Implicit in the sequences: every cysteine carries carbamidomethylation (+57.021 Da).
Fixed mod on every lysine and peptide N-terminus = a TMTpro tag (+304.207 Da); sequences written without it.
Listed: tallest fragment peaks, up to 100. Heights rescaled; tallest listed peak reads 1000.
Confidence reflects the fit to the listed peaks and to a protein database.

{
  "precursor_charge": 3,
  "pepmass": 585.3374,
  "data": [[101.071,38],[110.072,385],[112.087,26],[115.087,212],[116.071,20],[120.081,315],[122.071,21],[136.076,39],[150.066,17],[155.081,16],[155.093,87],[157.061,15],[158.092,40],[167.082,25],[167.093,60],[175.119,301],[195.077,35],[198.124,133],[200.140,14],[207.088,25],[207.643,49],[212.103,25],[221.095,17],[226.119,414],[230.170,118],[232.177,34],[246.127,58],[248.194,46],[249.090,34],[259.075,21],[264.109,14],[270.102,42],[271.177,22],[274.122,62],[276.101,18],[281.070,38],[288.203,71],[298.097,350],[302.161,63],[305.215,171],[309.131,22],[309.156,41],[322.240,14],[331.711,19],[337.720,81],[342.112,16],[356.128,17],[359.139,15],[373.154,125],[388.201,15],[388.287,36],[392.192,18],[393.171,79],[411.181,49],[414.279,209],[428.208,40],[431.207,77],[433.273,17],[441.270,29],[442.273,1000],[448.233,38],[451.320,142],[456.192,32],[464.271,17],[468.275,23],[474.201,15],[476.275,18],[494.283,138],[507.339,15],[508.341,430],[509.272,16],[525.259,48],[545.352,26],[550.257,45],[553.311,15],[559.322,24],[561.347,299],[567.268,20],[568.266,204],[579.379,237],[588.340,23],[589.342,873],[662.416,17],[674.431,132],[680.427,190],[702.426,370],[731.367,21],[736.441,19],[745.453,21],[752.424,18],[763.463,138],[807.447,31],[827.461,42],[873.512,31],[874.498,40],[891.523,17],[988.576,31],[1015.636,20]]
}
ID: HFIPQM(ox)TAGK (confidence 0.99)
Chemical formula: C67[13C]14H130N16[15N]4O20S | Monoisotopic mass: 1752.9842 Da | Precursor error: +3.5 ppm | Explained intensity: 63% | Cleavages seen: 8 of 9 | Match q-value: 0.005 | Taxon: Homo sapiens
Explained peaks: 101.071 (Imm-Q), 110.072 (Imm-H), 120.081 (Imm-F), 198.124 (int(PQ-CO)), 221.095 (int(M(ox)T-CO)), 226.119 (int(PQ)), 249.090 (int(M(ox)T)), 276.101 (int(QM(ox))), 305.215 (whole tag), 331.711 (y4-H2O^2), 373.154 (int(PQM(ox))), 414.279 (a1), 442.273 (b1), 451.320 (y1), 464.271 (b5^2), 474.201 (int(PQM(ox)T)), 508.341 (y2), 561.347 (a2), 579.379 (y3), 589.342 (b2), 662.416 (y4-H2O), 674.431 (a3), 680.427 (y4), 702.426 (b3), 763.463 (y5-CH4SO), 827.461 (y5), 891.523 (y6-CH4SO), 988.576 (y7-CH4SO)

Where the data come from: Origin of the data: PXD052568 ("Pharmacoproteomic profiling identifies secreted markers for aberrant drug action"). Sample origin: Homo sapiens. Experimental condition: strain: HepaRG. Cleaved with trypsin.